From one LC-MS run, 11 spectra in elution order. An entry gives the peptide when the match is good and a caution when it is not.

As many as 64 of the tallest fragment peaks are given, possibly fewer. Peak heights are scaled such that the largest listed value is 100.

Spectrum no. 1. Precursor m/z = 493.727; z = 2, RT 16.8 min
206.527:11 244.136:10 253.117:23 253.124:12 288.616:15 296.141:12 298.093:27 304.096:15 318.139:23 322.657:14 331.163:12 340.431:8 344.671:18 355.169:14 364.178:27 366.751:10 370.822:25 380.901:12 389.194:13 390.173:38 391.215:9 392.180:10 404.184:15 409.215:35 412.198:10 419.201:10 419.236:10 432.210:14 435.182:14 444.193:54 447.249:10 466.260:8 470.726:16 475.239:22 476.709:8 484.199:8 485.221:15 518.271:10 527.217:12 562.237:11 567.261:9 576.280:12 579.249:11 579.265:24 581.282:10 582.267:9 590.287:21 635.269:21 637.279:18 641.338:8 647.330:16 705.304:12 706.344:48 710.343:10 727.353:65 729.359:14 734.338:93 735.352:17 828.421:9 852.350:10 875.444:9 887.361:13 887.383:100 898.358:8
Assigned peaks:
mz,ion
253.117,y2+
390.173,y3+
590.287,y5+
727.353,y6+
364.178,y6++
887.383,y7+
444.193,y7++
484.199,b4+
734.338,b6+
355.169,y6-H2O++
435.182,y7-H2O++
579.265,b5-H2O+
706.344,a6+
485.221,precursor-NH3++
298.093,int C[Carbamidomethyl]H
409.215,int SLHA
475.239,int HSLH
Possible sequences:
- VC[Carbamidomethyl]HSLHAY (confident, 99%)
Modifications: carbamidomethylation on C2
Formula: C43H63N13O12S
Monoisotopic mass: 985.4440 Da
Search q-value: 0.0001
From protein: Acyl-CoA thioesterase 2 (CCNA_03764, A0A0H3CDZ4)
Organism: Caulobacter vibrioides
Termini: one end was not made by the enzyme
Order not shown by the fragments: A7-Y8

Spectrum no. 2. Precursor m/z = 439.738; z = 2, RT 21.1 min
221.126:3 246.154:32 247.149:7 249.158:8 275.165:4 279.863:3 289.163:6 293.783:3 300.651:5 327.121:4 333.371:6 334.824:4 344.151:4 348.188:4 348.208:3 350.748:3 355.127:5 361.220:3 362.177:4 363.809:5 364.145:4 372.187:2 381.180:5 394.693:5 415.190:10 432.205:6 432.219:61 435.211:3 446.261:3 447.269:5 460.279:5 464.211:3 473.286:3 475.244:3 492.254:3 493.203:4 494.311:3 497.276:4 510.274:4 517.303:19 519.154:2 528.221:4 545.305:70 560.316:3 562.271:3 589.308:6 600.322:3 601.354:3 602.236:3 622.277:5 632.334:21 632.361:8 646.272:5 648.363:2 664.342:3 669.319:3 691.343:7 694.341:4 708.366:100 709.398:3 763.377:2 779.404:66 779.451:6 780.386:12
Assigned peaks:
mz,ion
246.154,y2+
432.219,y4+
545.305,y5+
708.366,y6+
779.404,y7+
344.151,y3-NH3+
415.190,y4-NH3+
691.343,y6-NH3+
Possible sequences:
- VAYIADAR (confident, 99%)
Modifications: none
Formula: C39H63N11O12
Monoisotopic mass: 877.4658 Da
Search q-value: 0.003
From protein: Membrane lipoprotein (CCNA_02406, A0A0H3CAD4)
Organism: Caulobacter vibrioides
Termini: one end was not made by the enzyme
Order not shown by the fragments: A5-D6, A7-R8

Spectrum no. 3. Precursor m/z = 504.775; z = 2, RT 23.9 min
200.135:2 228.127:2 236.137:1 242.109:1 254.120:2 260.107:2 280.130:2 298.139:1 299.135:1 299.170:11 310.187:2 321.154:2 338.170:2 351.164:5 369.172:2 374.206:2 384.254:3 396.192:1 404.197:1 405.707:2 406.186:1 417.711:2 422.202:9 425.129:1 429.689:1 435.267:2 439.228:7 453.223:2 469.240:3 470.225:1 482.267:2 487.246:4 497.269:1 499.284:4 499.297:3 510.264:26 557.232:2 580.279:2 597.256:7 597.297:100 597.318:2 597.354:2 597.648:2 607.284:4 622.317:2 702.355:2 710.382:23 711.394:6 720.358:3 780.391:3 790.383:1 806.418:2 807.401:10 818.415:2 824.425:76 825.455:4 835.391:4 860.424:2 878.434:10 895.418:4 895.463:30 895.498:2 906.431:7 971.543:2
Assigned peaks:
mz,ion
439.228,y3+
510.264,y4+
597.297,y5+
710.382,y6+
824.425,y7+
895.463,y8+
299.170,b3+
499.284,b5+
321.154,y2-NH3+
422.202,y3-NH3+
806.418,y7-H2O+
807.401,y7-NH3+
878.434,y8-NH3+
Possible sequences:
- LANLSATYR (confident, 99%)
Modifications: none
Formula: C44H73N13O14
Monoisotopic mass: 1007.5400 Da
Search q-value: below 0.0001
From protein: Vitamin B12 receptor (CCNA_01826, A0A0H3C7I0)
Organism: Caulobacter vibrioides
Termini: one end was not made by the enzyme
Order not shown by the fragments: T7-R9

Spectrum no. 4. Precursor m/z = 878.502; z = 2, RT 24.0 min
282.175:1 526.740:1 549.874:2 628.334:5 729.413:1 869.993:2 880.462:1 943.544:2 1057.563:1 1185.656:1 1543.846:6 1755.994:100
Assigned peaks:
mz,ion
628.334,y5+
1057.563,y9+
1185.656,y10+
1543.846,y14+
869.993,precursor-NH3++
1755.994,precursor+
Possible sequences:
- IVSASIKDSVKPLNER (probable, 90%)
Modifications: none
Formula: C76H134N22O25
Monoisotopic mass: 1754.9890 Da
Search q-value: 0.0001
From protein: PHB granule-associated protein, phasin2 (CCNA_02242, A0A0H3CBK2)
Organism: Caulobacter vibrioides
Termini: one end was not made by the enzyme
Order not shown by the fragments: I1-V2, S3-I6, D8-K11, P12-R16

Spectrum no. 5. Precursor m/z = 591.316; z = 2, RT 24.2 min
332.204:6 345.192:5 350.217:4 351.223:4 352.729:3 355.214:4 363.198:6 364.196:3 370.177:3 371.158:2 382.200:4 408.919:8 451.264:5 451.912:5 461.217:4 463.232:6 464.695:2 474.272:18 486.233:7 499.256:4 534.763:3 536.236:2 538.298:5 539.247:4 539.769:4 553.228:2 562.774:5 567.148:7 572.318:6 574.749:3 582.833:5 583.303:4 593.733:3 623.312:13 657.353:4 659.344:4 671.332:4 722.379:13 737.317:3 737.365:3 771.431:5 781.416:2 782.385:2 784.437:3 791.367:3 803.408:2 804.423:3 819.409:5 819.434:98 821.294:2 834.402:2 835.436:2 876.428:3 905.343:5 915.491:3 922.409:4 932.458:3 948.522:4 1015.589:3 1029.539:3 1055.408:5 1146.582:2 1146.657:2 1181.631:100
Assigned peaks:
mz,ion
451.264,y3+
623.312,y5+
722.379,y6+
819.434,y7+
474.272,y8++
363.198,b3+
345.192,b3-H2O+
876.428,b8-H2O+
1181.631,precursor+
Possible sequences:
- FSKPVGDYIR (confident, 99%)
Modifications: none
Formula: C55H84N14O15
Monoisotopic mass: 1180.6241 Da
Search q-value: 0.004
From protein: Membrane-bound lytic murein transglycosylase B (CCNA_03431, A0A0H3CBK3)
Organism: Caulobacter vibrioides
Termini: one end was not made by the enzyme
Order not shown by the fragments: F1-S2, G6-D7, Y8-R10

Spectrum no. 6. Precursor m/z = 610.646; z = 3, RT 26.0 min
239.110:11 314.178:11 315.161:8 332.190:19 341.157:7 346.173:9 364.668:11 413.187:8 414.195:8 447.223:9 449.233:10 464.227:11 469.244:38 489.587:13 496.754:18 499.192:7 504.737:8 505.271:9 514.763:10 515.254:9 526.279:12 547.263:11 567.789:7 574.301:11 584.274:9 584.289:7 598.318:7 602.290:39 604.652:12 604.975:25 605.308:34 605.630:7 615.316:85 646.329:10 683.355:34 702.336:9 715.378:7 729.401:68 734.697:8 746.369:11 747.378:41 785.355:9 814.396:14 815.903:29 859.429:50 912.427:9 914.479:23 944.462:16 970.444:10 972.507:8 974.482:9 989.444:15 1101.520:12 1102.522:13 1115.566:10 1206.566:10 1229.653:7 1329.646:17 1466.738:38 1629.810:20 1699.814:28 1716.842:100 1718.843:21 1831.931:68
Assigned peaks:
mz,ion
332.190,y3+
469.244,y4+
729.401,y6+
914.479,y8+
514.763,y9++
1115.566,y10+
683.355,y12++
1466.738,y13+
489.587,y13+++
1629.810,y14+
1716.842,y15+
602.290,b5+
715.378,b6+
1101.520,b10+
314.178,y3-H2O+
315.161,y3-NH3+
449.233,y8-NH3++
1699.814,y15-NH3+
346.173,b3-H2O+
447.223,b4-H2O+
584.289,b5-H2O+
604.652,precursor-H2O+++
604.975,precursor-NH3+++
239.110,int TH
526.279,int QIFH
605.308,precursor-NH3+++ isotope
1102.522,b10+ isotope
Possible sequences:
- LSYTHLSNGQIFHQGK (confident, 99%)
Modifications: none
Formula: C82H124N24O24
Monoisotopic mass: 1828.9220 Da
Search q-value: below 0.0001
From protein: Lipid A 3-O-deacylase PagL (CCNA_03202, A0A0H3CBQ1)
Organism: Caulobacter vibrioides
Termini: one end was not made by the enzyme
Order not shown by the fragments: G9-Q10, I11-F12, Q14-K16

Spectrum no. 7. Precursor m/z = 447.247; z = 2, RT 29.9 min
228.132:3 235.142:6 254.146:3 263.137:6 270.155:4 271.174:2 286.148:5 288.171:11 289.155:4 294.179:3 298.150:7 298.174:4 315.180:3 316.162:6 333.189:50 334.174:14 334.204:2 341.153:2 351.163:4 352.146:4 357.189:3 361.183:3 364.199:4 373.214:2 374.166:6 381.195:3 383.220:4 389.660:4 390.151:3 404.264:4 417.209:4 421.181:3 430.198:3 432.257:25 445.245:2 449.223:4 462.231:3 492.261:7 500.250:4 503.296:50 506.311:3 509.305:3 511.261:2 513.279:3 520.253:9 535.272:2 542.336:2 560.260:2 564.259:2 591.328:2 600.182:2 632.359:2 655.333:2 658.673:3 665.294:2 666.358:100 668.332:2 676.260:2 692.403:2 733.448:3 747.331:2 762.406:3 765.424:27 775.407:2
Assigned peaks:
mz,ion
333.189,y2+
432.257,y3+
503.296,y4+
666.358,y5+
765.424,y6+
383.220,y6++
228.132,b3+
462.231,b5+
315.180,y2-H2O+
316.162,y2-NH3+
235.142,int VY-CO
263.137,int VY
334.174,int AVY
357.189,int AVW
520.253,int YAVW
Possible sequences:
- GAVYAVWK (confident, 99%)
Modifications: none
Formula: C44H64N10O10
Monoisotopic mass: 892.4807 Da
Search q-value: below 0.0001
From protein: TonB dependent receptor (CCNA_03615, A0A0H3CDK2)
Organism: Caulobacter vibrioides
Termini: one end was not made by the enzyme
Order not shown by the fragments: G1-A2, W7-K8

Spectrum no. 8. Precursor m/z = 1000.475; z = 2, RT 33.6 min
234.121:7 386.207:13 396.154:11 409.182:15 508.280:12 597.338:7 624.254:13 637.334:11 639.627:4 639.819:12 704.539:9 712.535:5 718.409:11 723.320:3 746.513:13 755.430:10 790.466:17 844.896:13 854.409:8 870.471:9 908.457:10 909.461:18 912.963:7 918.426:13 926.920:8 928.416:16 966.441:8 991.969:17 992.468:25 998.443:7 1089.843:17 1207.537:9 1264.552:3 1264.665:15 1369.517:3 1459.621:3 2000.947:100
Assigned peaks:
mz,ion
624.254,y5+
723.320,y6+
1207.537,y11+
1264.552,y12+
637.334,b5+
908.457,b8+
718.409,b6-H2O+
844.896,b16-NH3++
918.426,b17-NH3++
991.969,precursor-NH3++
992.468,precursor-NH3++ isotope
Possible sequences:
- IKYTMVGDPSGQVTNNFE (probable, 90%)
Modifications: none
Formula: C87H134N22O30S
Monoisotopic mass: 1998.9357 Da
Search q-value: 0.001
From protein: Alkyl hydroperoxide reductase C (CCNA_03012, A0A0H3CDP2)
Organism: Caulobacter vibrioides
Termini: one end was not made by the enzyme
Order not shown by the fragments: I1-M5, P9-Q12, T14-E18

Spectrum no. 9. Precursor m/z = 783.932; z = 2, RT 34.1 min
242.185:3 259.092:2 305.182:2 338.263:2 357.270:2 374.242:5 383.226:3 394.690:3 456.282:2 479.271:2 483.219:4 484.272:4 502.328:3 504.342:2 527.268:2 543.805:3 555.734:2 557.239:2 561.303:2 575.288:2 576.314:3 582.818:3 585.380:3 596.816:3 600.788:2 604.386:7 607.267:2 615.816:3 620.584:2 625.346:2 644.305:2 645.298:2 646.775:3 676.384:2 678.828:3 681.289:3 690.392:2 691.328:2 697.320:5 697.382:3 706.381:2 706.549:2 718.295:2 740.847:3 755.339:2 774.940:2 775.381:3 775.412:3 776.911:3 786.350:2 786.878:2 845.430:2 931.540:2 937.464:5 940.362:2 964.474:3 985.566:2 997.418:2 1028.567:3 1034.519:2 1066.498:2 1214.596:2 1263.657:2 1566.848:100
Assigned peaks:
mz,ion
305.182,y3+
697.320,y6+
964.474,y9+
242.185,b2+
985.566,b9+
585.380,b5-H2O+
774.940,precursor-H2O++
775.412,precursor-NH3++
1566.848,precursor+
Possible sequences:
- KLLFTPAVDYNTGK (possible, 40%)
- something unlisted (possible, 60%)

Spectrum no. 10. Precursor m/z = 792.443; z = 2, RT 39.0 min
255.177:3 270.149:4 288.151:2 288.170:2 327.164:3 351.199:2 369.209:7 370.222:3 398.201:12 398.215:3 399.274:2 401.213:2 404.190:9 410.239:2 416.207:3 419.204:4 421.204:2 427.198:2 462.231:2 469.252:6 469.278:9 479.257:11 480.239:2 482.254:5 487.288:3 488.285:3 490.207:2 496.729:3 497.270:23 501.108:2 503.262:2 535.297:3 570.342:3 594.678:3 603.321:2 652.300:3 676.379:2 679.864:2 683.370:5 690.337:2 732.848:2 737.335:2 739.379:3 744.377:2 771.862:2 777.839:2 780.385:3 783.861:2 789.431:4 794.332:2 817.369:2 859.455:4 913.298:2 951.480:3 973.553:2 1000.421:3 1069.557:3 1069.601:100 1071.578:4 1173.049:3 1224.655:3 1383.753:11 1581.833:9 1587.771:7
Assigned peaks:
mz,ion
404.190,y4+
503.262,y5+
859.455,y9+
1069.601,y11+
535.297,y11++
1383.753,y14+
416.207,b4+
683.370,y14-H2O++
398.201,b4-H2O+
497.270,b5-H2O+
Possible sequences:
- TVQSVPLAVSVVGGDR (likely, 80%)
- something unlisted (unlikely, 20%)

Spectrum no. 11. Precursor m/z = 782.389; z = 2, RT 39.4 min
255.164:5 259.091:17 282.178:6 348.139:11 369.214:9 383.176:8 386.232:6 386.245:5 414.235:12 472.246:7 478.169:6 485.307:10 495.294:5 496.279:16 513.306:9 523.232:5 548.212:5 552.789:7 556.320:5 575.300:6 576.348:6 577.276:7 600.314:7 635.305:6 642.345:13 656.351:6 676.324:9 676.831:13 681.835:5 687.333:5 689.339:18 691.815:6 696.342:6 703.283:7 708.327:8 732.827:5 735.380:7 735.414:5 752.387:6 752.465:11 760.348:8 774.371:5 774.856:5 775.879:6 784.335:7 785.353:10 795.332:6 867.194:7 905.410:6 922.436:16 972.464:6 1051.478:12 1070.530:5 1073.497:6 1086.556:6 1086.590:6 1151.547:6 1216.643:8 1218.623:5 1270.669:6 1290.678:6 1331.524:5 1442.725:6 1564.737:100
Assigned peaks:
mz,ion
348.139,y3+
922.436,y8+
1051.478,y9+
689.339,y12++
414.235,b4+
513.306,b5+
642.345,b6+
1216.643,b11+
259.091,y2-H2O+
905.410,y8-NH3+
282.178,b3-H2O+
495.294,b5-H2O+
496.279,b5-NH3+
600.314,b11-NH3++
485.307,a5+
Possible sequences:
- SVLNVEKPAFMAEE (probable, 90%)
Modifications: none
Formula: C69H110N16O23S
Monoisotopic mass: 1562.7650 Da
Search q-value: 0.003
From protein: Acyl-[acyl-carrier-protein] dehydrogenase MbtN (CCNA_00077, A0A0H3C2N9)
Organism: Caulobacter vibrioides
Termini: one end was not made by the enzyme
Order not shown by the fragments: S1-V2, L3-N4, K7-M11, A12-E14

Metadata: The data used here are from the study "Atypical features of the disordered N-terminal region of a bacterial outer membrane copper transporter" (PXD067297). The sample was sourced from Caulobacter vibrioides NA1000. Experimental condition: strain: NA1000; medium: PYE. The peptides come from proteins digested with trypsin. Measurements were performed with timsTOF Pro as the instrument.